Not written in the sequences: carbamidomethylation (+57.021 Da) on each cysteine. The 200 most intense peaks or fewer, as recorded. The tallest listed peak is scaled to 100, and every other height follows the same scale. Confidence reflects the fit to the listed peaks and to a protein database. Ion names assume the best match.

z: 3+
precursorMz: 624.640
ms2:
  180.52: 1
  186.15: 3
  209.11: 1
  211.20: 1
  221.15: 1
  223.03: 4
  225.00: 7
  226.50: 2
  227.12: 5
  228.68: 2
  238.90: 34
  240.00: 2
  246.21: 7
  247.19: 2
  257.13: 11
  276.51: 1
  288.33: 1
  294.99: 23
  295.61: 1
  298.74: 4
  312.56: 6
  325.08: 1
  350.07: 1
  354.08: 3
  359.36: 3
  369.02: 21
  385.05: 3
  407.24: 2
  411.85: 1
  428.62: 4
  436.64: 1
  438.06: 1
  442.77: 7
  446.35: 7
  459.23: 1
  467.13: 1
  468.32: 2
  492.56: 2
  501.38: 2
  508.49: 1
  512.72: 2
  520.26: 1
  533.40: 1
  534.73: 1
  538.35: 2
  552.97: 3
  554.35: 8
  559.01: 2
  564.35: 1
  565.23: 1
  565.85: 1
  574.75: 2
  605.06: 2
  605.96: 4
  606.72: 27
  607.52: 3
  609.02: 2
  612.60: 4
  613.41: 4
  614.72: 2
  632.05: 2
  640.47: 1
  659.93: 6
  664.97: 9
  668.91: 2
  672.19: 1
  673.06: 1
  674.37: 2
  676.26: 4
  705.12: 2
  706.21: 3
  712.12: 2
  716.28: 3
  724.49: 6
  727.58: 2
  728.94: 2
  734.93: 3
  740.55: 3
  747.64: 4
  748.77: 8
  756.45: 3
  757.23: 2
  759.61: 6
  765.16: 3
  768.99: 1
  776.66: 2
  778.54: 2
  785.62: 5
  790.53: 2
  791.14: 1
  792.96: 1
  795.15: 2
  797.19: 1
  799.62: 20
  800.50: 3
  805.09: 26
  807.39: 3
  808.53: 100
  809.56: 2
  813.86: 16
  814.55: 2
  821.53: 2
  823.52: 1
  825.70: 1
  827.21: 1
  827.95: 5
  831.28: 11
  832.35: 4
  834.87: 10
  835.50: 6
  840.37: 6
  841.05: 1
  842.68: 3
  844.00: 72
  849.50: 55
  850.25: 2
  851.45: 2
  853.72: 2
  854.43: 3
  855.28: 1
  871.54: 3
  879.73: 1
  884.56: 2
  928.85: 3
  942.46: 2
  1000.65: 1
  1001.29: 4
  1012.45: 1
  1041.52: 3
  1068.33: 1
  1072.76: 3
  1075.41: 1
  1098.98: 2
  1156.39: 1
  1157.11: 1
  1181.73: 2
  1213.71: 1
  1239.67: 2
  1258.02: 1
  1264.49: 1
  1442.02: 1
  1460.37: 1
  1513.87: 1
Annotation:
m/z 246.21: y2 +AR
m/z 359.36: y3 +I
m/z 446.35: y4 +S
m/z 831.28: y7 +GT(ph)M(ox)
m/z 501.38: y9++ +GL
m/z 574.75: y10++ +F
m/z 659.93: y12++ +GL
m/z 808.53: y15++ +PSI
m/z 844.00: y16++ +A
m/z 186.15: b2 +NA
m/z 257.13: b3 +A
m/z 554.35: b6 +PSI
m/z 724.49: b8 +GL
m/z 871.54: b9 +F
m/z 1041.52: b11 +GL
m/z 813.86: b16++
m/z 849.50: b17++ +A
m/z 756.45: y6-H2O
m/z 759.61: y15-H3PO4++
m/z 799.62: y15-H2O++
m/z 795.15: y16-H3PO4++
m/z 834.87: y16-H2O++
m/z 1181.73: b13-H3PO4
m/z 664.97: b14-H3PO4++
m/z 765.16: b16-H3PO4++
m/z 805.09: b16-H2O++
m/z 748.77: b15-H2O++ or b15-NH3++
m/z 832.35: y7 isotope
Possible peptides: {"NAAPSIGLFGLGT(ph)M(ox)SIAR": "85%", "NAAPSIGLFGLGTM(ox)S(ph)IAR": "15%"}
Chemical formula: C78H131N22O27PS
Monoisotopic mass: 1870.9012 Da
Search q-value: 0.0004
Observed mass: 1870.898 Da

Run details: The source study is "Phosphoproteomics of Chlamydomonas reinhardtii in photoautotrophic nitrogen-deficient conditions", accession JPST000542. The study asks which phosphorylation events depend on the kinase TAR1 in Chlamydomonas reinhardtii under photoautotrophic nitrogen-deficient conditions with air containing 5% CO2. Wild type, the tar1-1 mutant and a third line (C1, probably a complemented line) were sampled at 0, 0.5 and 6 h, with four replicates each, for phosphoproteomics. Recorded for this sample: organism: Chlamydomonas reinhardtii; material: cells; genotype: wild type; medium: photoautotrophic, nitrogen-deficient, air with 5% CO2. Digested with trypsin. Tandem mass spectra were obtained on LTQ Orbitrap. The fragment scans are low resolution (about ±0.5 m/z).